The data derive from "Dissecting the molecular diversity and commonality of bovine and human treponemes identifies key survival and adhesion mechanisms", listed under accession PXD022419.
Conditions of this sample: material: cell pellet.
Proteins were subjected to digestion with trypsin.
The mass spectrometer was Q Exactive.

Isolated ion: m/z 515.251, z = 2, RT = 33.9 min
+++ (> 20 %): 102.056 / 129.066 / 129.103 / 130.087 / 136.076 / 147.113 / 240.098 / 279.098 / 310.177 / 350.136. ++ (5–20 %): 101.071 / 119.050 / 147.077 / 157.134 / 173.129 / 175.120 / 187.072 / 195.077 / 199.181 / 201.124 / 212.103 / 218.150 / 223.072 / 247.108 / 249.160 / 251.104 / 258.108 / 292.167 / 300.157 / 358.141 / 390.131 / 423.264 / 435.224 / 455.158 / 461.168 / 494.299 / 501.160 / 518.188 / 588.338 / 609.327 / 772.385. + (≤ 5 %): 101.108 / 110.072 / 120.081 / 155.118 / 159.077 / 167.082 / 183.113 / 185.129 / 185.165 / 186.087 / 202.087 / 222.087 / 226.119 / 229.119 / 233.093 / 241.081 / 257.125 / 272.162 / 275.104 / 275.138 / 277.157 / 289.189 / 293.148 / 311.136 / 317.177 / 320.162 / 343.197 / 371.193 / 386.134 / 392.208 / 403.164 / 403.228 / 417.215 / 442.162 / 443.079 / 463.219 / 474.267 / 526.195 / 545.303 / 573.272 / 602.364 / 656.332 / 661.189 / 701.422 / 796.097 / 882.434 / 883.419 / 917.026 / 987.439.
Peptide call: EQYDAIYK
ID confidence: 0.99
Alternative assignments: none close
Modifications: none
Elemental formula: C47H68N10O16
Bonds covered: 6 of 7
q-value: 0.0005
Order not fixed by the main ion series: E1-Q2
Peak labels: immonium Q = 101.071, immonium K = 101.108, a1 = 102.056, y1-H2O = 129.103, y1-NH3 = 130.087, immonium Y = 136.076, y1 = 147.113, int(AI-CO) = 157.134, int(DA-CO) = 159.077, int(AI) = 185.129, int(DA) = 187.072, b2-H2O = 240.098, b2-NH3 = 241.081, int(IY-CO) = 249.160, int(YD-CO) = 251.104, b2 = 258.108, int(IY) = 277.157, int(YD) = 279.098, y2-H2O = 292.167, y2-NH3 = 293.148, int(DAI) = 300.157, y2 = 310.177, int(YDA) = 350.136, b3-H2O = 403.164, y3 = 423.264, int(YDAI) = 463.219, y4 = 494.299, b4-H2O = 518.188, y5 = 609.327, y6 = 772.385, y7-H2O = 882.434, y7-NH3 = 883.419